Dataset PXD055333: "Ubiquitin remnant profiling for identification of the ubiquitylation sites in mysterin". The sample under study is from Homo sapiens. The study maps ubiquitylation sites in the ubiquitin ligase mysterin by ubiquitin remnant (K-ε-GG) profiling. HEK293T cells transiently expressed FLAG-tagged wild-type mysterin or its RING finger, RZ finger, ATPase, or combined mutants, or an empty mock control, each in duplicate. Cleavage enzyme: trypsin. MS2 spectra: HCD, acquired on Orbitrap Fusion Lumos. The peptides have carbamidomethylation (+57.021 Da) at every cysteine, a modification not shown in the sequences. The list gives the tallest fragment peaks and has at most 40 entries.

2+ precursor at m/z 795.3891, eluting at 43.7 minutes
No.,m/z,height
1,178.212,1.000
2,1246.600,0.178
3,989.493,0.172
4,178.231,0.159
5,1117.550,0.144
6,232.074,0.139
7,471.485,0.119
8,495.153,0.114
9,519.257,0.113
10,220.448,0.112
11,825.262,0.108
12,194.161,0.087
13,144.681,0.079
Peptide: ACLQQDLK[GG]QESR (good)
Chemical formula: C63H108N22O24S; Calculated mass: 1588.7628 Da; Precursor mass error: +0.6 ppm; Explained intensity: 23%; Bonds covered: 4 of 11; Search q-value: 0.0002; Protein: Chromodomain-helicase-DNA-binding protein 1-like (CHD1L, Q86WJ1); Protein positions: 134-145; Taxon: Homo sapiens; Precursor neutral mass: 1588.764 Da; Residues the ladder does not order: A1-C2, L3-Q4, D6-K8, Q9-R12
Assigned peaks:
| m/z | ion |
|---|---|
| 519.257 | y4 |
| 989.493 | y7 |
| 1117.550 | y8 |
| 232.074 | b2 |